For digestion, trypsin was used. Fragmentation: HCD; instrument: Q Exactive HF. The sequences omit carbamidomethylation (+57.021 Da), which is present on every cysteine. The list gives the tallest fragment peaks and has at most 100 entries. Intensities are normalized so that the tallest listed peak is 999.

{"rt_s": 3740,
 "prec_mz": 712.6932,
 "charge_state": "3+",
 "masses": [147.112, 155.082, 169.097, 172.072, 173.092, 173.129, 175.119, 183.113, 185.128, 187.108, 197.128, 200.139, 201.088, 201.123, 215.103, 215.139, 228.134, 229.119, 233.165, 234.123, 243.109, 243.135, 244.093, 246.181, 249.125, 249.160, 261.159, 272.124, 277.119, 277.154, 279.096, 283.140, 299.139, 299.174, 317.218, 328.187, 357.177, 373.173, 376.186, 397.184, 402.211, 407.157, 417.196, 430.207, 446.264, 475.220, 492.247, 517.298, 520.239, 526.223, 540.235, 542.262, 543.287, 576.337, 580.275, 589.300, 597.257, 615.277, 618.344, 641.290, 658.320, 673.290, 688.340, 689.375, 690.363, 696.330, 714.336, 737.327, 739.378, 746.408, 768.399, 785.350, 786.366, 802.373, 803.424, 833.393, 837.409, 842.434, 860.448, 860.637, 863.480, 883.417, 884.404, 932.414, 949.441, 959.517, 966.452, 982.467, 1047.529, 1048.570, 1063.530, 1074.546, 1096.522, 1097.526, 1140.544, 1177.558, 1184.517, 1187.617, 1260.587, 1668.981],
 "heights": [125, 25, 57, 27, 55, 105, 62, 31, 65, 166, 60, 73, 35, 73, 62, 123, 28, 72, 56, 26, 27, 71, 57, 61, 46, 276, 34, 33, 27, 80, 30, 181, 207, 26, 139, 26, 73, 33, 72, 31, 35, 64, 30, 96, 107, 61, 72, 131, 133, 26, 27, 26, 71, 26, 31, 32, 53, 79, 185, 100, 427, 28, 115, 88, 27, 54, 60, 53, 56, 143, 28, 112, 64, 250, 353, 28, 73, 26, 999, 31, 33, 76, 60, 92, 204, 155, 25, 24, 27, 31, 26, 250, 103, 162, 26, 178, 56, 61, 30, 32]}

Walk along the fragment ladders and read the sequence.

The precursor, m/z 712.6932 with charge state 3+, has neutral mass 2135.058 Da.

y series, C-terminal residue first, counted from water plus a proton (19.018):
y1 147.112: +128.094 = K
y2 246.181: +99.069 = V
y3 317.218: +71.037 = A
y4 446.264: +129.046 = E
y5 517.298: +71.034 = A
y6 618.344: +101.046 = T
y7 689.375: +71.031 = A
y8 746.408: +57.033 = G
y9 803.424: +57.016 = G
y10 860.448: +57.024 = G
y11 959.517: +99.069 = V
y12 1074.546: +115.029 = D
y13 1187.617: +113.071 = L/I
The last y ion falls 948.45 short of MH+, which corresponds to an unassigned stretch

b ions, from the N-terminus, starting at a proton (1.007):
b2 277.154: +276.147 = possibly L/I + Y (order not shown)
b ion 520.239: +243.085 = possibly D + Q, or E + N, or G + W (order not shown)
b ion 688.340: +168.101 = possibly A + P (order not shown)
b ion 802.373: +114.033 = N
b ion 949.441: +147.068 = F
b ion 1177.558: +228.117 = possibly D + L/I, or E + V (order not shown)

The steps fix [276.147][243.085][168.101]NFLDVGGGATAEAVK, where a mass stands for residues that they leave open. L is written for L/I.

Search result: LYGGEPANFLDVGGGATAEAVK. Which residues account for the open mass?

276.147: LY, 276.147 by calculation
243.085: GGE, 243.086 by calculation
168.101: PA, 168.090 by calculation
Total: 2135.053 Da calculated, 2135.058 Da from the precursor.

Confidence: 99%
Fragment ions:
ion	m/z
y10	860.448
internal PANFLD	658.320
y9	803.424
a2	249.160
b8	802.373
y12	1074.546
b9	949.441
y6	618.344
internal PAN	283.140
b11	1177.558
internal DV-CO	187.108
y11	959.517
y8	746.408
y3	317.218
b5	520.239
y5	517.298
y1	147.112
b7	688.340
b8-NH3	785.350
y4	446.264
internal PANF	430.207
b9-NH3	932.414
y7	689.375
b2	277.154
internal LD-CO	201.123
internal LD	229.119
a5	492.247
internal FLD	376.186
internal YGGE	407.157
internal DV	215.103
y2	246.181
y13	1187.617
internal PA	169.097
internal GGE	244.093
internal FL-CO	233.165
internal AT	173.092
y9++	402.211
internal AE	201.088
internal FL	261.159
internal DVG	272.124
internal ATAE	373.173
internal GGG	172.072
internal GGGA	243.109
internal LDV	328.187
y10-H2O	842.434
internal AT-H2O	155.082